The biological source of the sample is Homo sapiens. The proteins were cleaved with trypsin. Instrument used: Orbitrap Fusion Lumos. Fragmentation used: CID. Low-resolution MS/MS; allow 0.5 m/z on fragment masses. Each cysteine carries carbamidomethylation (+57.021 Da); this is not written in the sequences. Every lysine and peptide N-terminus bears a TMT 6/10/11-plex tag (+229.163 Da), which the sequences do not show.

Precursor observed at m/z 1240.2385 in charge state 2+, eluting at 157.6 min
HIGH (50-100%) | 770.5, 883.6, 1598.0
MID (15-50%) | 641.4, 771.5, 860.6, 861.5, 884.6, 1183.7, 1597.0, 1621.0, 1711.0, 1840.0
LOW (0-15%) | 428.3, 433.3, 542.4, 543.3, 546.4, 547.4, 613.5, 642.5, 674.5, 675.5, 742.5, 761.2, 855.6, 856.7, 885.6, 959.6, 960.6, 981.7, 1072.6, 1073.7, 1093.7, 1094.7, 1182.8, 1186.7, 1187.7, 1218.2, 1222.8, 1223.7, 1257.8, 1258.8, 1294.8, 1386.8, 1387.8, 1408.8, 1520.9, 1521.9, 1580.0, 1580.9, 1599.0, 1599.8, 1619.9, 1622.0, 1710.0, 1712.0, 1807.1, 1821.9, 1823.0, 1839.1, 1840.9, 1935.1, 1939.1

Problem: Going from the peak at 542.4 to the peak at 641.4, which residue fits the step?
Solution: For a gap of 99.0, the match is valine (V), with residue mass 99.1.

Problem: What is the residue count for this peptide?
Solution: 18 amino acid residues.

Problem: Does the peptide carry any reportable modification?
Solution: The answer is no.

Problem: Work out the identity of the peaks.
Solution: 433.3 is y2, 546.4 is y3, 674.5 is y4, 860.6 is y5, 959.6 is y6, 1072.6 is y7, 1186.7 is y8, 1257.8 is y9, 1386.8 is y10, 1597.0 is y12, 1710.0 is y13, 1839.1 is y14, 428.3 is b2, 542.4 is b3, 641.4 is b4, 770.5 is b5, 883.6 is b6, 1093.7 is b8, 1222.8 is b9, 1520.9 is b12, 1619.9 is b13, 1580.0 is y12-17, 613.5 is a4, 742.5 is a5, 547.4 is y3 13C, 642.5 is b4 13C, 675.5 is y4 13C, 771.5 is b5 13C, 861.5 is y5 13C, 884.6 is b6 13C, 1187.7 is y8 13C, 1223.7 is b9 13C, 1521.9 is b12 13C

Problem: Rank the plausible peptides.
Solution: VVNVELPIEANLVWQLGK
How sure: 0.99

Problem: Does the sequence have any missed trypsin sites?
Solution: No.

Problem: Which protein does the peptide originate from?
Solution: Heat shock protein 105 kDa (HSPH1, Q92598), residues 591 to 608.

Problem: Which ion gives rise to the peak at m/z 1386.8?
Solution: The ion at m/z 1386.8 is y10, corresponding to the last 10 residues (EANLVWQLGK), charge 1+.